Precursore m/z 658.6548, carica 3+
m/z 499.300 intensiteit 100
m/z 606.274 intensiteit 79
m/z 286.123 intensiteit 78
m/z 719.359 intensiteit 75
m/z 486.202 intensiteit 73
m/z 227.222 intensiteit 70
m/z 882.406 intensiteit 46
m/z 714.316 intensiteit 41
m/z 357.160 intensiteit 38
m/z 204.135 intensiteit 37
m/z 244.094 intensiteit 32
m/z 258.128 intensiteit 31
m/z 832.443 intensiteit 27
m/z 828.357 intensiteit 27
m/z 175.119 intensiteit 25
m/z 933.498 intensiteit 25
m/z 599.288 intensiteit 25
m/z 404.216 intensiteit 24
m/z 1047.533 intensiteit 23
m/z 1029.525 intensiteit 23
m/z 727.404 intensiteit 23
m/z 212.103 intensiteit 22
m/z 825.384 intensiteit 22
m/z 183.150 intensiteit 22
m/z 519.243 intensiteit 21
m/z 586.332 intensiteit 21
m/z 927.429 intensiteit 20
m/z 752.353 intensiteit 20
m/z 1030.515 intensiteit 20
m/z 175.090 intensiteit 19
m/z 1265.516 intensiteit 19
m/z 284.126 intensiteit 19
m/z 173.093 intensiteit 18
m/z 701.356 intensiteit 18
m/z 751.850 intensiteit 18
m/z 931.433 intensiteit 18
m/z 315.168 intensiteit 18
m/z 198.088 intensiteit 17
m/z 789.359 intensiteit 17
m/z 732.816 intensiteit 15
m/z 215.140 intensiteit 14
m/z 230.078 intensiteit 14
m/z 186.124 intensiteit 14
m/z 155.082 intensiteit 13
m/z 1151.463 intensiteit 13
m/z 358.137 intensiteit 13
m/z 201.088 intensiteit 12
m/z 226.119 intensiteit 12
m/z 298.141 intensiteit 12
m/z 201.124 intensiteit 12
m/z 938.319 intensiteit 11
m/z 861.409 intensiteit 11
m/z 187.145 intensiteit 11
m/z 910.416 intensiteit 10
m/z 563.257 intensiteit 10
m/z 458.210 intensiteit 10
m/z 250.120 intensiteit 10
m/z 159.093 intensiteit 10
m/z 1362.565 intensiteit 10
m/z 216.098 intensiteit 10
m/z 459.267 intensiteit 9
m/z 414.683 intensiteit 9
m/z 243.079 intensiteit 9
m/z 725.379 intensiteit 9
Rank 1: [Delta:H(2)C(2)]-MQAELDNVNTLLSDAEGK
Est. probability: 0.90
Precursor error: +0.7 ppm; Bond coverage: 14 of 17; Protein: Myosin-9 isoform X1 (myh9b, A0AC58J082); Protein positions: 1281-1298; Organism: Danio rerio; Stretches of unproven order: M1-Q2, A15-E16, G17-K18
Labelled peaks:
m/z 499.300 intensiteit 100 "unassigned"
m/z 606.274 intensiteit 79 "y6"
m/z 286.123 intensiteit 78 "b2"
m/z 719.359 intensiteit 75 "y7"
m/z 486.202 intensiteit 73 "b4"
m/z 227.222 intensiteit 70 "unassigned"
m/z 882.406 intensiteit 46 "unassigned"
m/z 714.316 intensiteit 41 "b6"
m/z 357.160 intensiteit 38 "b3"
m/z 204.135 intensiteit 37 "y2"
m/z 244.094 intensiteit 32 "unassigned"
m/z 258.128 intensiteit 31 "a2"
m/z 832.443 intensiteit 27 "y8"
m/z 828.357 intensiteit 27 "b7"
m/z 175.119 intensiteit 25 "unassigned"
m/z 933.498 intensiteit 25 "y9"
m/z 599.288 intensiteit 25 "b5"
m/z 404.216 intensiteit 24 "y4"
m/z 1047.533 intensiteit 23 "y10"
m/z 1029.525 intensiteit 23 "y10-18"
m/z 727.404 intensiteit 23 "unassigned"
m/z 212.103 intensiteit 22 "unassigned"
m/z 825.384 intensiteit 22 "unassigned"
m/z 183.150 intensiteit 22 "unassigned"
m/z 519.243 intensiteit 21 "y5"
m/z 586.332 intensiteit 21 "unassigned"
m/z 927.429 intensiteit 20 "b8"
m/z 752.353 intensiteit 20 "unassigned"
m/z 1030.515 intensiteit 20 "y10-17"
m/z 175.090 intensiteit 19 "unassigned"
m/z 1265.516 intensiteit 19 "unassigned"
m/z 284.126 intensiteit 19 "unassigned"
m/z 173.093 intensiteit 18 "AE-28 internal"
m/z 701.356 intensiteit 18 "y7-18"
m/z 751.850 intensiteit 18 "unassigned"
m/z 931.433 intensiteit 18 "unassigned"
m/z 315.168 intensiteit 18 "y3-18"
m/z 198.088 intensiteit 17 "NT-18 internal"
m/z 789.359 intensiteit 17 "unassigned"
m/z 732.816 intensiteit 15 "unassigned"
m/z 215.140 intensiteit 14 "TL internal"
m/z 230.078 intensiteit 14 "DN internal"
m/z 186.124 intensiteit 14 "y2-18"
m/z 155.082 intensiteit 13 "unassigned"
m/z 1151.463 intensiteit 13 "unassigned"
m/z 358.137 intensiteit 13 "unassigned"
m/z 201.088 intensiteit 12 "AE internal"
m/z 226.119 intensiteit 12 "unassigned"
m/z 298.141 intensiteit 12 "unassigned"
m/z 201.124 intensiteit 12 "LS internal"
m/z 938.319 intensiteit 11 "unassigned"
m/z 861.409 intensiteit 11 "unassigned"
m/z 187.145 intensiteit 11 "TL-28 internal"
m/z 910.416 intensiteit 10 "unassigned"
m/z 563.257 intensiteit 10 "unassigned"
m/z 458.210 intensiteit 10 "a4"
m/z 250.120 intensiteit 10 "unassigned"
m/z 159.093 intensiteit 10 "unassigned"
m/z 1362.565 intensiteit 10 "unassigned"
m/z 216.098 intensiteit 10 "NT internal"
m/z 459.267 intensiteit 9 "unassigned"
m/z 414.683 intensiteit 9 "unassigned"
m/z 243.079 intensiteit 9 "unassigned"
m/z 725.379 intensiteit 9 "unassigned"

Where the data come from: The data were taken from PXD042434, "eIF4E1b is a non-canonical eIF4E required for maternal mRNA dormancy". The specimen is from Danio rerio. Protease: trypsin. MS/MS fragmentation: HCD.